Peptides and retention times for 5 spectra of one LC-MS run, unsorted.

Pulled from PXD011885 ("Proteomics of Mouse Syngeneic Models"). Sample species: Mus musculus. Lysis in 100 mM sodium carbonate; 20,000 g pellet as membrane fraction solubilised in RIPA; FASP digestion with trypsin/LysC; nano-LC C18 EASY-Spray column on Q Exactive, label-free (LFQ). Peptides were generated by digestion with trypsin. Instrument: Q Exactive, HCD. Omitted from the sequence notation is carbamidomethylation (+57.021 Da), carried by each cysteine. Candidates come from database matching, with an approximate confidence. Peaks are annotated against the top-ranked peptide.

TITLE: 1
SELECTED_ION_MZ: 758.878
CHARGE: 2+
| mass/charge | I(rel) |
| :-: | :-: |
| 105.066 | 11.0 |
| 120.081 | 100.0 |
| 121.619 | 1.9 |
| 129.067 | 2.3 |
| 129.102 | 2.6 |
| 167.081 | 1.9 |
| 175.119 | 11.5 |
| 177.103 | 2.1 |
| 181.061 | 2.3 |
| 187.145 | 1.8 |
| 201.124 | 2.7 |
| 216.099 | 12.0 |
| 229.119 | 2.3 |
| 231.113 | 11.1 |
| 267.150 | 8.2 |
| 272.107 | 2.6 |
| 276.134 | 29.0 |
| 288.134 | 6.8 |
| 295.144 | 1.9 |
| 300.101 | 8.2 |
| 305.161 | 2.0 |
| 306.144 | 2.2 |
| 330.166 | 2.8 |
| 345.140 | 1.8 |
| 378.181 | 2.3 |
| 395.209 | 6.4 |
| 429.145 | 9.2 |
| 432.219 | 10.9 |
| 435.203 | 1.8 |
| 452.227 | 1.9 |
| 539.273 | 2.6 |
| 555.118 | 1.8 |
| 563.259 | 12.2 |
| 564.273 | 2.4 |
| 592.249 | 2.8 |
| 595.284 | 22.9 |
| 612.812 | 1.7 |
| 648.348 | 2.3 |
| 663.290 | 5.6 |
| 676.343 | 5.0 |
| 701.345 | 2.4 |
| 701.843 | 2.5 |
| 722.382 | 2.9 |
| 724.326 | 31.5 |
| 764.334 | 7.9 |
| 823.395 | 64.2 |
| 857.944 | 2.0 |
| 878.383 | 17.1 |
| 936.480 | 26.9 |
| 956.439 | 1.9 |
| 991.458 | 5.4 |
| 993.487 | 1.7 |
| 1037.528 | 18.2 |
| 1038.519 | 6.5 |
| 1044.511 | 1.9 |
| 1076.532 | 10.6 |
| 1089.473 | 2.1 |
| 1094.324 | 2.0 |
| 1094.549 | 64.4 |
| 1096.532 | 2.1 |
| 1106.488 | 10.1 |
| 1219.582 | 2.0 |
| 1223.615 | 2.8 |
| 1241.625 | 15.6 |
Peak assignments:
ion	m/z
imm. F	120.08
b2	129.07
y1	175.12
int VE-CO	201.12
int VE	229.12
int FF-CO	267.15
b3	276.13
int FGT-H2O	288.13
int FF	295.14
int FGT	306.14
y4	432.22
b6-H2O	563.26
y5	595.28
b7-H2O	676.34
y6	724.33
y7	823.40
y8	936.48
y9	1037.53
y10-H2O	1076.53
y10	1094.55
y11-H2O	1223.62
y11	1241.63
Possible peptides:
1. AGFFGTIVEYGAER | 99%
Retention time: 106.3 min

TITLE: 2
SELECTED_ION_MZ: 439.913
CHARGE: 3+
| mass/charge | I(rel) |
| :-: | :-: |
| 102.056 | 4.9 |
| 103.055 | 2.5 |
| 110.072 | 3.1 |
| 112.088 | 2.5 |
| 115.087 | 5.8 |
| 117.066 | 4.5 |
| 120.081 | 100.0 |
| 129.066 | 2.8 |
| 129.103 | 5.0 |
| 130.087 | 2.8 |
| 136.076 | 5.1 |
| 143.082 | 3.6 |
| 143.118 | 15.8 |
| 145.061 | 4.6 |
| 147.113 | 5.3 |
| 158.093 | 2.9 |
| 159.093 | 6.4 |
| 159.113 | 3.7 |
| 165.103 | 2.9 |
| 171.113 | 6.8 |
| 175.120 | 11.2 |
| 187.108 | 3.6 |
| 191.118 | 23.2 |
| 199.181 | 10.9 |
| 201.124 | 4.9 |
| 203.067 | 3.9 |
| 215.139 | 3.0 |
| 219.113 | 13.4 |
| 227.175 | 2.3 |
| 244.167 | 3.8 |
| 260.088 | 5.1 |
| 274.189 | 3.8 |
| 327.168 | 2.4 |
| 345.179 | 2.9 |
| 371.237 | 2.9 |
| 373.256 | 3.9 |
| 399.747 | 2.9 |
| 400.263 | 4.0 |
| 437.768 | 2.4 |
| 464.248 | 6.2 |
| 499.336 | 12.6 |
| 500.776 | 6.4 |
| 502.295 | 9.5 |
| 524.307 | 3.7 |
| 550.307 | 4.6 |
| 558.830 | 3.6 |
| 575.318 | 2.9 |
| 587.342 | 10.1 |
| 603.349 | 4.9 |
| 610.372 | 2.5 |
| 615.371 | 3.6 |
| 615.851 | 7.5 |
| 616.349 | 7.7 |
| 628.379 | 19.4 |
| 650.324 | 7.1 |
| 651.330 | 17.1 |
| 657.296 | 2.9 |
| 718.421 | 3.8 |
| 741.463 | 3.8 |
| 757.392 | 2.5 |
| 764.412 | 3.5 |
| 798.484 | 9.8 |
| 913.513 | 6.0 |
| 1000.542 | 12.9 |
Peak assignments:
ion	m/z
imm. E	102.06
imm. R-NH3	112.09
imm. F	120.08
y1-H2O	129.10
y1-NH3	130.09
int AV-CO	143.12
y1	147.11
int VS-CO	159.11
int AV	171.11
int VS	187.11
a2	191.12
int SD	203.07
b2	219.11
y2	244.17
int SDG	260.09
y6++	371.24
y7++	399.75
y3	400.26
y4	499.34
y9++	500.78
y10++	550.31
y5-H2O	610.37
y5	628.38
y6	741.46
y7	798.48
y8	913.51
y9	1000.54
Possible peptides:
1. FAVSDGLEVRPK | 99%
Retention time: 66.1 min

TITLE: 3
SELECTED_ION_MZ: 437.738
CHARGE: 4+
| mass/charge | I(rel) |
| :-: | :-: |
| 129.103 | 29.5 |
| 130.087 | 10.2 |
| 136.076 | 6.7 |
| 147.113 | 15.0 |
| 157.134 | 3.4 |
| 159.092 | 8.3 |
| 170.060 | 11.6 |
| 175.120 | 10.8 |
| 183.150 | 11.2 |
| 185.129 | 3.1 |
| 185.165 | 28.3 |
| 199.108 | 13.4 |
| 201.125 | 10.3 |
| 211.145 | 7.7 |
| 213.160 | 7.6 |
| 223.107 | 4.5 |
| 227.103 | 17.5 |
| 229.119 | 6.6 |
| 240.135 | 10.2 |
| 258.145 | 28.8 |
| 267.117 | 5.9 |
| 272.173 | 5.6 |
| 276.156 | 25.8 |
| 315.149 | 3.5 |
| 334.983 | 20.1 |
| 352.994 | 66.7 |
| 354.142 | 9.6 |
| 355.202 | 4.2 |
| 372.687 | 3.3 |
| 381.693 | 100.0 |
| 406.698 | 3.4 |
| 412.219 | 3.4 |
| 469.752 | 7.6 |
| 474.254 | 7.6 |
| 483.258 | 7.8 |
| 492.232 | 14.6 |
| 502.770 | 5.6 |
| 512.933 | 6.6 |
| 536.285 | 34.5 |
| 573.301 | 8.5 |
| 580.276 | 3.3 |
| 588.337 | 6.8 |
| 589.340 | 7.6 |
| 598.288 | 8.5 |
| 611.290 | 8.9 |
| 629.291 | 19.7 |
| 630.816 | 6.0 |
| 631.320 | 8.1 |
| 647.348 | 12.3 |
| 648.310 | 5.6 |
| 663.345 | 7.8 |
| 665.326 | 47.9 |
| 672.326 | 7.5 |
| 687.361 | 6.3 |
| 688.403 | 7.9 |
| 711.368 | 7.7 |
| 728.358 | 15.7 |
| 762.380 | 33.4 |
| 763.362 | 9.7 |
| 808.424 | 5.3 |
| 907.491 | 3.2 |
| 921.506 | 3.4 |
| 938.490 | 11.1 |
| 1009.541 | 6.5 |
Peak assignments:
ion	m/z
y1-H2O	129.10
y1-NH3	130.09
y1	147.11
a2	185.17
b2	213.16
y2-H2O	258.15
y2	276.16
y5++	315.15
int HTD	354.14
y7-H2O++	412.22
y8++	469.75
y13+++	474.25
y4	492.23
y5	629.29
int PIVHTD	663.35
y6	728.36
b9	907.49
y8	938.49
y9	1009.54
Possible peptides:
1. VLDGPEKAPIVHTDEK | 99%
Retention time: 49.3 min

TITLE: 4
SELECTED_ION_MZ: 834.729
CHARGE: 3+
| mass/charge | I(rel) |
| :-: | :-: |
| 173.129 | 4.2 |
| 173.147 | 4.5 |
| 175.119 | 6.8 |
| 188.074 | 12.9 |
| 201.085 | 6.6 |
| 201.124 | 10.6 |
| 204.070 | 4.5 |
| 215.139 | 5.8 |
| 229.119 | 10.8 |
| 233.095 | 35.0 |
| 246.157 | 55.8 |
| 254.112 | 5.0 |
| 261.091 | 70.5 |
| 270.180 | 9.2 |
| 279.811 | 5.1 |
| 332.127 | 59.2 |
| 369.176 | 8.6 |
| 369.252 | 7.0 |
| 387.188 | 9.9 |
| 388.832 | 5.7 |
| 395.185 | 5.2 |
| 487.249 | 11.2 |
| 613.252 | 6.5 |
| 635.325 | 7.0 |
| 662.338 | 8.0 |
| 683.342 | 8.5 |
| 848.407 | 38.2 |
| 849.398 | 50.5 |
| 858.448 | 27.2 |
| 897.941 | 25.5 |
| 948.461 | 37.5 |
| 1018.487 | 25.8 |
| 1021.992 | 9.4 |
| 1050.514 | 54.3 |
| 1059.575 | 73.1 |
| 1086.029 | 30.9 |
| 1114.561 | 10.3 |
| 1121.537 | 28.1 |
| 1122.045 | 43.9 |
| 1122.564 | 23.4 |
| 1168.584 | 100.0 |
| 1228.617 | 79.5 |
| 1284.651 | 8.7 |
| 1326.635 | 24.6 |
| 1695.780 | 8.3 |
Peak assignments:
ion	m/z
int TV-CO	173.13
y1	175.12
int TV	201.12
a2	233.10
y2	246.16
b2	261.09
b3	332.13
y6	662.34
y12++	683.34
y16++	848.41
y8	858.45
y17++	897.94
y18++	948.46
y9	1018.49
y19++	1021.99
y20++	1050.51
y21++	1086.03
y22++	1121.54
y22++ M+1	1122.05
y11	1228.62
y16	1695.78
Possible peptides:
1. MEAAGFTVSGADHPICPVMLGDAR | 99%
Retention time: 98.3 min

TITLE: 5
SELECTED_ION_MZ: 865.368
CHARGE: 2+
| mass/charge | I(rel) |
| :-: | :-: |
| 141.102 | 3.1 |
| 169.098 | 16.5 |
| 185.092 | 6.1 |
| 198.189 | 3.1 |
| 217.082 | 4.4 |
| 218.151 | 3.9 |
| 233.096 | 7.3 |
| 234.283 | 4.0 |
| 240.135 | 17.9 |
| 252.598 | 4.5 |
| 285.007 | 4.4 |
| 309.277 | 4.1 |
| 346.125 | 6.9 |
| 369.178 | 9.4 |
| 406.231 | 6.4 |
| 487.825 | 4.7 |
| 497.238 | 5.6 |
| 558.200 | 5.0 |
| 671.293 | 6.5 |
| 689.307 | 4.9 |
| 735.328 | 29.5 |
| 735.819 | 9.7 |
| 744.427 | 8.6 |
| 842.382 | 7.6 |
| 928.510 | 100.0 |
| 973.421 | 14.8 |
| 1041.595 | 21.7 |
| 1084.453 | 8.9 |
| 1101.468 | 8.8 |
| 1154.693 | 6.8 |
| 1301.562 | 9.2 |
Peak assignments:
ion	m/z
y2	218.15
a2	233.10
int PAA	240.14
int PAAE	369.18
y4	406.23
int PAAEQ	497.24
y13++	735.33
y7	842.38
y8	973.42
y9-NH3	1084.45
y9	1101.47
y11	1301.56
Possible peptides:
1. EMPAAEQMCFETSAK | 99%
Likely interfering peptide: ETSEELLPSPTATQVK [z=2] - b6 689.31, y7 744.43, y9 928.51, y10 1041.60, y11 1154.69
Retention time: 75.3 min